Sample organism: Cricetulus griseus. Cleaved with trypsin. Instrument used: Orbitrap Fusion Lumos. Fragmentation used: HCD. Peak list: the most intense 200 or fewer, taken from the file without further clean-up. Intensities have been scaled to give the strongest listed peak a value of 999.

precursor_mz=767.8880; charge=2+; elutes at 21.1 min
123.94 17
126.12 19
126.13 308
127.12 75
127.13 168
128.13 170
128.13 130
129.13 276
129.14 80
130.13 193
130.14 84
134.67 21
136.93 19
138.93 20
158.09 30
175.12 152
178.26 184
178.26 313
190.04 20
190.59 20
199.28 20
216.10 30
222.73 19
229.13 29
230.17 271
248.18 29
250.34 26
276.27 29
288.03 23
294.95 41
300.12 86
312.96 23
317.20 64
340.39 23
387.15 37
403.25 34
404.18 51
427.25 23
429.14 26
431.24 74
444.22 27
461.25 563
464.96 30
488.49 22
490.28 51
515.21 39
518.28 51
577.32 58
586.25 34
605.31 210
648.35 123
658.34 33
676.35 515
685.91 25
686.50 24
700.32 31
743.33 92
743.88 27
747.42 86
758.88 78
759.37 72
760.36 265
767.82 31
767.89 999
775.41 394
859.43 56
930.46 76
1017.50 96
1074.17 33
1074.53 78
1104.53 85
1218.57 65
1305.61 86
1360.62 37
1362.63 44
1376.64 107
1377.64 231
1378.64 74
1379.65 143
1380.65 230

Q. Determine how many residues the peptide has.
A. 13 amino acid residues.

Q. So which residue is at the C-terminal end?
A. Arginine, i.e. R.

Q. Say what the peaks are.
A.
mz,ion
126.12,tag reporter
126.13,tag reporter
127.12,tag reporter
127.13,tag reporter
128.13,tag reporter
128.13,tag reporter
129.13,tag reporter
129.14,tag reporter
130.13,tag reporter
130.14,tag reporter
158.09,y1-NH3
175.12,y1
216.10,int SQ
229.13,y2-NH3
230.17,whole tag
300.12,int PSD
317.20,b1
387.15,int PSDS
403.25,a2
431.24,b2
444.22,y4-NH3
461.25,y4
490.28,a3
515.21,int PSDSQ
518.28,b3
577.32,a4
586.25,int PSDSQA
605.31,b4
648.35,a5
658.34,b5-H2O
676.35,b5
743.33,y7-NH3
747.42,a6
758.88,p-H2O^2
759.37,p-NH3^2
760.36,y7
767.89,p^2
775.41,b6
859.43,y8
930.46,y9
1017.50,y10
1074.53,b9
1104.53,y11
1218.57,y12

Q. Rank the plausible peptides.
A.
1) [TMT6plex]-SNSSAVPSDSQAR (0.99)

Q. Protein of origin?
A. Single-stranded DNA binding protein 2 (Ssbp2, A0A8C2LWY2), residues 7 to 19.